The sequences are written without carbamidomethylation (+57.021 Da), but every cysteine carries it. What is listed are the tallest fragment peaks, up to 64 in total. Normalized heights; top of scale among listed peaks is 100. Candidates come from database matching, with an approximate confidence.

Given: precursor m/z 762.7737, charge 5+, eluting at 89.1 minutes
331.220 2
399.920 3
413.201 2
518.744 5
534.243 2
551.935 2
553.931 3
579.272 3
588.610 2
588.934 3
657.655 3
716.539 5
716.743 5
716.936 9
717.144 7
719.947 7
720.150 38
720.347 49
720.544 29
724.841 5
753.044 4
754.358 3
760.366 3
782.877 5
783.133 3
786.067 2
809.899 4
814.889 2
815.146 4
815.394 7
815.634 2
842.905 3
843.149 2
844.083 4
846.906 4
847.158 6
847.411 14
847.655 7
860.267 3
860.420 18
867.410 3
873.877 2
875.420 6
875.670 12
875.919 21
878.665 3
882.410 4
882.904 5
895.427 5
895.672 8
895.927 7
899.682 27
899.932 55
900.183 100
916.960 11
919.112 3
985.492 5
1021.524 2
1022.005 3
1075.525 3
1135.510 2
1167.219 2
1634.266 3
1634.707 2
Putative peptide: TLPNQESREPESSVSQAHITVAPTVDECSTLDRR [highly likely, 90%]
Modifications: only the fixed ones
Formula: C156H257N49O60S
Theoretical neutral mass: 3808.8286 Da
Precursor error: +0.9 ppm
Backbone bonds with an ion: 10 of 33
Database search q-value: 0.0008
Ions assigned: y2 (331.220), y8++ (518.744), y32^5 (719.947), y12++ (724.841), y13++ (760.366), y14++ (809.899), y15++ (860.420), y16++ (916.960), y25+++ (919.112), y17++ (985.492)

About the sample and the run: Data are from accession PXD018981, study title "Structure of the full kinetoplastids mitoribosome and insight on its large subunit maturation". The study's record names Leishmania tarentolae and Trypanosoma cruzi cruzi. Cleavage enzyme: trypsin. Measured on Q Exactive.